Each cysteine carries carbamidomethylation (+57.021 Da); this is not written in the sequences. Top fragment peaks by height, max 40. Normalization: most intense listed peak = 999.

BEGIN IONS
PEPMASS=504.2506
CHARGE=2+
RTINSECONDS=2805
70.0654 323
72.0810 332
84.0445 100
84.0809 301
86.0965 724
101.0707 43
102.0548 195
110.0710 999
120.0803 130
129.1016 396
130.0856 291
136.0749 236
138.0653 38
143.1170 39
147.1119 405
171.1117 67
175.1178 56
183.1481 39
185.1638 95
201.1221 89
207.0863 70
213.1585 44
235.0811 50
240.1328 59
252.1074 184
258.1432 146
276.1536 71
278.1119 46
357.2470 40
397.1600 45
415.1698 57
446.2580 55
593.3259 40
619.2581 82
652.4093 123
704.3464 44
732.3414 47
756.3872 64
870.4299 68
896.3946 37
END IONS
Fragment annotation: y(1) (147.1119); y(2) (276.1536); y(4) (446.2580); y(5) (593.3259); y(6) (756.3872); y(7) (870.4299); b(2) (252.1074); b(3) (415.1698); b(5) (619.2581); b(6) (732.3414); y(1)-H2O (129.1016); y(1)-NH3 (130.0856); y(2)-H2O (258.1432); b(2)-NH3 (235.0811); b(3)-H2O (397.1600); a(6) (704.3464); internal GL-CO (143.1170); internal GL (171.1117); internal NY (278.1119); immonium E-H2O (84.0445); immonium K-NH3 (84.0809); immonium L/I (86.0965); immonium E (102.0548); immonium H (110.0710); immonium F (120.0803); immonium Y (136.0749)
Best candidate: HNYFGLEK 0.99
Elemental formula: C47H66N12O13; Bond coverage: 7 of 7; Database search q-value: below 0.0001; From protein: UDP-N-acetylhexosamine pyrophosphorylase (UAP1, A0A671W0J6); Residues: 182-189; Stretches of unproven order: none

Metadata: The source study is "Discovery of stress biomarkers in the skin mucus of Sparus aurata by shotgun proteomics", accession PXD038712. Sample origin: Sparus aurata. Sample conditions: material: skin mucus; treatment: hypoxia. Cleavage enzyme: trypsin. Acquisition instrument: Q Exactive.